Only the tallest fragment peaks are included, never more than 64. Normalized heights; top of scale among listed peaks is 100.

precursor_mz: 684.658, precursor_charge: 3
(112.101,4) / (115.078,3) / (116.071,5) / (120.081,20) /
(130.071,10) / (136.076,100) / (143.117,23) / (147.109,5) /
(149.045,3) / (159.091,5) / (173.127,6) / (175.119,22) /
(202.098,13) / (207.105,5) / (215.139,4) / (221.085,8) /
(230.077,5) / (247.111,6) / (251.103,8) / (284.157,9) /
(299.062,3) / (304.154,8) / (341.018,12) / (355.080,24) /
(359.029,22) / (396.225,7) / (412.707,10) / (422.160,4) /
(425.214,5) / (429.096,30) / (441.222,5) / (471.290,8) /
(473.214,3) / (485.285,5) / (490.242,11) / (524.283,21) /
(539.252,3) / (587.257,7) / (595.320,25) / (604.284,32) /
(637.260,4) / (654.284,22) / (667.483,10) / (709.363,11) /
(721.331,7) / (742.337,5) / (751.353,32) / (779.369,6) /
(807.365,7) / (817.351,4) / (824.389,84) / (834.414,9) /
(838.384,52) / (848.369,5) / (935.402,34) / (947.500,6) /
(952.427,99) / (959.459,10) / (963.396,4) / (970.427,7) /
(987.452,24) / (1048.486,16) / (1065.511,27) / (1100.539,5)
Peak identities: y1 = 175.119, y3 = 490.242, y4 = 604.284, y5 = 751.353, y6 = 838.384, y7 = 952.427, y8 = 1065.511, b3 = 396.225, b4 = 524.283, b5 = 595.320, b6 = 709.363, b7 = 824.389, b8 = 987.452, b9 = 1100.539, y3-NH3 = 473.214, y4-NH3 = 587.257, y7-NH3 = 935.402, y8-NH3 = 1048.486, b7-NH3 = 807.365, b8-NH3 = 970.427, a1 = 143.117, a8 = 959.459, ND internal = 230.077, PQQA internal = 425.214, PQQAND internal = 654.284, imm. F = 120.081, imm. Y = 136.076, imm. W = 159.091
ID: (cam)-LPQQANDYLNSFNWER
Confidence in the match: likely
Measured neutral mass: 2050.952 Da

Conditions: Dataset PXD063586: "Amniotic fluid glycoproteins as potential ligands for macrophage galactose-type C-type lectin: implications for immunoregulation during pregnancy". Derived from Homo sapiens. Experimental condition: material: amniotic fluid. The peptides result from digestion with trypsin. MS instrument: Orbitrap Exploris 480.